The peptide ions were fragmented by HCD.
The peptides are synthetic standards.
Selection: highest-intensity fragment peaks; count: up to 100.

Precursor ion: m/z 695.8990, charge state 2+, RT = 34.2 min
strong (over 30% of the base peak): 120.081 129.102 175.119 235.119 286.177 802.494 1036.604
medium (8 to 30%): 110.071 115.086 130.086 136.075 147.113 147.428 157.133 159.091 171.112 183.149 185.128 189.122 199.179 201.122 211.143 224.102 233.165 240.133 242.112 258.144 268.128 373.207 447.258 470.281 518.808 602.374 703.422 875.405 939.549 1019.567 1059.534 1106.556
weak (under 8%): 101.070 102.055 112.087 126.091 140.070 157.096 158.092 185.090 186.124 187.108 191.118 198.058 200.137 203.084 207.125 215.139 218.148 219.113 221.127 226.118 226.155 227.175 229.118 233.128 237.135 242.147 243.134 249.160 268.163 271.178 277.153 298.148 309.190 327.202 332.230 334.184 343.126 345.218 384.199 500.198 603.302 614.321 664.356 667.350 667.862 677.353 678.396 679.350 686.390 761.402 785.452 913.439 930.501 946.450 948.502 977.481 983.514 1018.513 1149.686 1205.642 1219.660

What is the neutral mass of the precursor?
Evaluating 2 × (m/z − 1.00728) gives 1389.783 Da.

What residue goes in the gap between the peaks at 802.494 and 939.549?
That is a gap of 137.055, so it matches histidine (H) (residue mass 137.059).

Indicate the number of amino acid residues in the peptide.
12 residues long.

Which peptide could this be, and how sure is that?
GSPLPHVTWKLR
Probability: 99%

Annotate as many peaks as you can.
110.07 is imm. H; 112.09 is imm. R-NH3; 158.09 is y1-NH3; 159.09 is imm. W; 175.12 is y1; 224.10 is b3-H2O; 242.11 is b3; 271.18 is y2-NH3; 334.18 is internal PHV; 470.28 is y7^2; 518.81 is y8^2; 602.37 is y4; 686.39 is y5-NH3; 703.42 is y5; 802.49 is y6; 939.55 is y7; 1019.57 is y8-NH3; 1036.60 is y8; 1149.69 is y9

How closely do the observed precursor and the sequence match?
Since the calculated m/z is 695.9013, the error works out to -3.3 ppm.

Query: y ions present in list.
y1, y4, y5, y6, y7, y8 and y9.

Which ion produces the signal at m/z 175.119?
It is y1 at m/z 175.119: the last residue (R), charge 1+.